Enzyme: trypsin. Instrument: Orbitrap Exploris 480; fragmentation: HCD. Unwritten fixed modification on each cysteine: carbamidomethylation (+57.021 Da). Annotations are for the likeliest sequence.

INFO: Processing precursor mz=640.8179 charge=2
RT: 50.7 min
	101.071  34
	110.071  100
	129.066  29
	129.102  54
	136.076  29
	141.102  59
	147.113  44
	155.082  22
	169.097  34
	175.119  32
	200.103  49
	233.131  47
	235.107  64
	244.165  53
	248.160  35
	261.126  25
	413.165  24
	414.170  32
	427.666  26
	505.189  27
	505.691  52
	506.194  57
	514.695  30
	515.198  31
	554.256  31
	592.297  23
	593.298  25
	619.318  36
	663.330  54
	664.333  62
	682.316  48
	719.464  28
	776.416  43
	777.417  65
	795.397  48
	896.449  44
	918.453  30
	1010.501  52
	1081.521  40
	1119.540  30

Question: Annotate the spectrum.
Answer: 175.119 (y1+ +R) | 554.256 (y4+ +SYE) | 682.316 (y5+ +Q) | 795.397 (y6+ +L) | 896.449 (y7+ +T) | 1081.521 (y9+ +AN) | 129.066 (b2+ +GA) | 200.103 (b3+ +A) | 101.071 (a2+) | 136.076 (imm Y)

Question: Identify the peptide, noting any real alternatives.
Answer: GAAANTLQSYER
ID confidence: almost certain
Lower-ranked matches: nothing close

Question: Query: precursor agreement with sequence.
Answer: Calc. m/z 640.8151, error +4.3 ppm.

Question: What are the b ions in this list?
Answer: b2 and b3.